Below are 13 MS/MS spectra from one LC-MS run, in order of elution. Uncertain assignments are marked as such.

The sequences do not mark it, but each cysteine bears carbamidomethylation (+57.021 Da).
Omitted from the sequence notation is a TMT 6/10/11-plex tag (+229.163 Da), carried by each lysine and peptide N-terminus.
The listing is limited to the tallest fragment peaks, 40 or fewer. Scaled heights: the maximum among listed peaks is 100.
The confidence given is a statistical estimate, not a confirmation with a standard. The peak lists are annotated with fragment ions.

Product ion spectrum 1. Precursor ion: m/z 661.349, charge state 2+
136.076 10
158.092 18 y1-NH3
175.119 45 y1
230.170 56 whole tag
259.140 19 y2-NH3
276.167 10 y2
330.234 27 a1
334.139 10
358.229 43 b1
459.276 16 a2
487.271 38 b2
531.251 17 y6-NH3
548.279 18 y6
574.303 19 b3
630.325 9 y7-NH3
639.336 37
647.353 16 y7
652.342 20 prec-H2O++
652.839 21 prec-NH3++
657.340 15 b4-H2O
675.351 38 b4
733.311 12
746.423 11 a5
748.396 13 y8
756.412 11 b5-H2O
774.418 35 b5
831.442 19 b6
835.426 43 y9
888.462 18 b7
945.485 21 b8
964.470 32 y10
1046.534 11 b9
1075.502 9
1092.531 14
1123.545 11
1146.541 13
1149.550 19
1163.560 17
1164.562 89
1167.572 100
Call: QESTVGGGTTR
Posterior probability: 0.99
Intensity explained: 66%
Measured neutral mass: 1320.683 Da

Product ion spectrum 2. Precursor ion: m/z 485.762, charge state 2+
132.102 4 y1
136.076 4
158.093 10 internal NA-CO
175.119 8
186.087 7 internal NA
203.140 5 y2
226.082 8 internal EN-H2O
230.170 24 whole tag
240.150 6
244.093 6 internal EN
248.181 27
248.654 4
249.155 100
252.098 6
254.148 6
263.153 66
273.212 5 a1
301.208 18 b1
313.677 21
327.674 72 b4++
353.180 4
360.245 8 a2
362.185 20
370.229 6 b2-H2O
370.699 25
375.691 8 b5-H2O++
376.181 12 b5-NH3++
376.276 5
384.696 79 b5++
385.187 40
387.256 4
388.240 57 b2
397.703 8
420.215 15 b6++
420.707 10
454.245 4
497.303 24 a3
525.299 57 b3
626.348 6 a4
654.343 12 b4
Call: ASHENAI
Posterior probability: 0.75
Measured neutral mass: 969.509 Da

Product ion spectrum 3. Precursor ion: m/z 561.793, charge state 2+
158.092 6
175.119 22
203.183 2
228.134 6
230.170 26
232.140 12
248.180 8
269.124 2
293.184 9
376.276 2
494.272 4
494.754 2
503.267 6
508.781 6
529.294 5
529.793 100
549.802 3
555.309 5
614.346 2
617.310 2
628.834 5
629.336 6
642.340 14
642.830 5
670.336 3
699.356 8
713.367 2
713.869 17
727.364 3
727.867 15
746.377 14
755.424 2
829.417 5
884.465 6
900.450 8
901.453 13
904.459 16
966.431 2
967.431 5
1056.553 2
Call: no confident match
Measured neutral mass: 1121.571 Da

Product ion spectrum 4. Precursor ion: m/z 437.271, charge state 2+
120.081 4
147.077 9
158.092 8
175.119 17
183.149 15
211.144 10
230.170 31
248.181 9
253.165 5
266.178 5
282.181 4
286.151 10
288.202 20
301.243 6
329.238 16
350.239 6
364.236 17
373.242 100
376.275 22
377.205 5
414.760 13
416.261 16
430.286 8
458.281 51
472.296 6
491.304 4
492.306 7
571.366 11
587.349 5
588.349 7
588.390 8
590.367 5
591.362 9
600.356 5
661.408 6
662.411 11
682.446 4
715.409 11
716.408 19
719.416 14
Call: not identified
Measured neutral mass: 872.527 Da

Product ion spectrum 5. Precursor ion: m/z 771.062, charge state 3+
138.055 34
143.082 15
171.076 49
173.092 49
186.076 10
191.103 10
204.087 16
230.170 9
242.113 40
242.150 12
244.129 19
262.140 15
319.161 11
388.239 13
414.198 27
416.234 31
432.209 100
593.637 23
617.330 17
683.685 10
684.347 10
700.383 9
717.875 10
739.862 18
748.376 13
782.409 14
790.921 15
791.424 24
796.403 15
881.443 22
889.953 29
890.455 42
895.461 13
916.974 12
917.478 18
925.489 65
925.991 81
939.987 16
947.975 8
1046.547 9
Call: unassigned
Measured neutral mass: 2310.164 Da

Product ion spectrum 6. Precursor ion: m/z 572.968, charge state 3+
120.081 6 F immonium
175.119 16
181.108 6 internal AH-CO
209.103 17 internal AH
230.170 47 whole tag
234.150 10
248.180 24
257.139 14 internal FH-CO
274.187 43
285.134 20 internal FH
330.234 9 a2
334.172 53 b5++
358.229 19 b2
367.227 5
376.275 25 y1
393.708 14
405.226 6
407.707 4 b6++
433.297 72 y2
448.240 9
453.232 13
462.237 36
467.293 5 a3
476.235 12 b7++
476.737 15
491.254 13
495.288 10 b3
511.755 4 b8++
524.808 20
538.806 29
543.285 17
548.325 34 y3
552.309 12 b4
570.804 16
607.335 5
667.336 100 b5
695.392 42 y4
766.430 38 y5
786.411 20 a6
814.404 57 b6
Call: GAHGDFHAFDGK
Posterior probability: 0.99
Intensity explained: 68%
Measured neutral mass: 1715.882 Da

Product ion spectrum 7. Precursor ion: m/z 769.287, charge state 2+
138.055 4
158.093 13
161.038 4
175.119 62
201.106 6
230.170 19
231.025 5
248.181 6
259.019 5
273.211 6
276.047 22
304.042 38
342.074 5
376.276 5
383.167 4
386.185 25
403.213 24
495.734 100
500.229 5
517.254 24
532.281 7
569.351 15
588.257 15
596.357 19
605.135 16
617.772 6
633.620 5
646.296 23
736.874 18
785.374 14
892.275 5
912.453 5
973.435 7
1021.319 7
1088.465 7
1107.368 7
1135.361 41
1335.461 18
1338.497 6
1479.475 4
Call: no peptide assigned
Measured neutral mass: 1536.559 Da

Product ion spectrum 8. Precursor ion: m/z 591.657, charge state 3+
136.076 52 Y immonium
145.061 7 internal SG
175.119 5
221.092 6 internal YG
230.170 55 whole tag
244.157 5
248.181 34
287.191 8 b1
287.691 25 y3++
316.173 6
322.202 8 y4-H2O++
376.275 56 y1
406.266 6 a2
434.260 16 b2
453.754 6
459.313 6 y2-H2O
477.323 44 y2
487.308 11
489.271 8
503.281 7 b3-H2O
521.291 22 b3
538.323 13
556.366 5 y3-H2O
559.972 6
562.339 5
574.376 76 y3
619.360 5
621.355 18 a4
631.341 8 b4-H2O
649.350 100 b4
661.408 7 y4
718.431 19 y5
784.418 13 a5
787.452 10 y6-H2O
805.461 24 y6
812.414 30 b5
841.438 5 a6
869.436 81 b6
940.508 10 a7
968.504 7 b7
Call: GFSQYGVSGSPTK
Posterior probability: 0.99
Intensity explained: 87%
Measured neutral mass: 1771.949 Da

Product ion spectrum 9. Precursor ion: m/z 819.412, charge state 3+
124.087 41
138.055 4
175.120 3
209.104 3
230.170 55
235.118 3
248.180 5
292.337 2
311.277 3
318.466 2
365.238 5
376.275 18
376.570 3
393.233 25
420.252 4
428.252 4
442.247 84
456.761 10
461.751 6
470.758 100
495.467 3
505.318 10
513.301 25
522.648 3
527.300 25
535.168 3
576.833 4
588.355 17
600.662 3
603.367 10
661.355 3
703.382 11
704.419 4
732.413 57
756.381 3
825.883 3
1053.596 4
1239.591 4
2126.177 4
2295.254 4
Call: no reliable match
Measured neutral mass: 2455.214 Da

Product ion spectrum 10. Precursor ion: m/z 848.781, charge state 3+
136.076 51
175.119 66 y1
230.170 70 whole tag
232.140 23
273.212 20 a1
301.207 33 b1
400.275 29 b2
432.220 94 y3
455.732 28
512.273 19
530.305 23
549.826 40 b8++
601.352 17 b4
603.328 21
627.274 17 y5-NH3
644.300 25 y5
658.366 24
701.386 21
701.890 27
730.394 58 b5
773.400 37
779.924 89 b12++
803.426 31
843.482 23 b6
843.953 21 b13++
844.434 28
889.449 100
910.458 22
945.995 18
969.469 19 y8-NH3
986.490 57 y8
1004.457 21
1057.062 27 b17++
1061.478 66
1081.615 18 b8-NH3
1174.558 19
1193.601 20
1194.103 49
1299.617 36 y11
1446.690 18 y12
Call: AVSNEIVRFPTDQLTPDQER
Posterior probability: 0.99
Intensity explained: 55%
Measured neutral mass: 2543.321 Da
Likely also present: VASGNDHLVM(+15.99)LTADGDLYTLGCGEQGQLGR [z=4] - y2 232.140, y5 530.305, y6 658.366, b6 773.400, b7 910.458, y9 1004.457, y10 1061.478, y11 1174.558

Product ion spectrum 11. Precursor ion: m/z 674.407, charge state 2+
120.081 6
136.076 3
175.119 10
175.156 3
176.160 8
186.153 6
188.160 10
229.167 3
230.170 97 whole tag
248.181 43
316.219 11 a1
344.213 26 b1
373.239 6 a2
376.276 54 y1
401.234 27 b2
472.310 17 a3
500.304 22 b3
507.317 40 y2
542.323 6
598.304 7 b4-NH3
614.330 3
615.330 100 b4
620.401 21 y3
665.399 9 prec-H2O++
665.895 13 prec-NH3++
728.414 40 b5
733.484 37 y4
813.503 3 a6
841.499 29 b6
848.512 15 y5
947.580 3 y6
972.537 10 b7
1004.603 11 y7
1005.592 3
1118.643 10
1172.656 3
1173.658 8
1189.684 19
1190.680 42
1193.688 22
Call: NGVDLLMK
Posterior probability: 0.99
Intensity explained: 74%
Measured neutral mass: 1346.799 Da

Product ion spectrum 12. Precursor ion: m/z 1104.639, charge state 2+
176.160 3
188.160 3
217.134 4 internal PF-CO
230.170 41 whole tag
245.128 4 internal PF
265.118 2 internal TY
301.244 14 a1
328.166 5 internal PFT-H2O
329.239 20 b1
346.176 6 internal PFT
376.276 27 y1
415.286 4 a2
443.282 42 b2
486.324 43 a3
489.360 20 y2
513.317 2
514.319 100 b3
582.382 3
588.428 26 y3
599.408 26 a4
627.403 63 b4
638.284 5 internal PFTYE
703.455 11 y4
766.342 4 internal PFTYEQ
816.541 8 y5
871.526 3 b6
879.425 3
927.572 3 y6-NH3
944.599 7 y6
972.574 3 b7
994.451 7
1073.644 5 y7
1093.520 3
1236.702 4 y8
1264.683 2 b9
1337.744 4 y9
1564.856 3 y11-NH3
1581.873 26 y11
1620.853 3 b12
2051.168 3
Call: VNAIPFTYEQLDVLK
Posterior probability: 0.99
Intensity explained: 95%
Measured neutral mass: 2207.263 Da

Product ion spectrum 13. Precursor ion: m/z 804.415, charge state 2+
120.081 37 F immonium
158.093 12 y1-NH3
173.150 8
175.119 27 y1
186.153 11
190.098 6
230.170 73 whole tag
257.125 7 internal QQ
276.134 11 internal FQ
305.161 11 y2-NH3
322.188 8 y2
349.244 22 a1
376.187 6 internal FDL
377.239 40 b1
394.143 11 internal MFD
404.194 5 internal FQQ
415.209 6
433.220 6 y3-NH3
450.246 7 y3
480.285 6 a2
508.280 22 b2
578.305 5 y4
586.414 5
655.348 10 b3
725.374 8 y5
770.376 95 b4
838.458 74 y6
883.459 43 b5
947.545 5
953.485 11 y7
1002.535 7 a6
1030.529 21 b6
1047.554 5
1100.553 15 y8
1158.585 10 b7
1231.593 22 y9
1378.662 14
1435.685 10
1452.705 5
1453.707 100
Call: FMFDLFQQFR
Posterior probability: 0.99
Intensity explained: 78%
Measured neutral mass: 1606.815 Da

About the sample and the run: Material from Homo sapiens was analysed. Protease for the digest: trypsin. The instrument was Q Exactive, and the fragmentation method was HCD.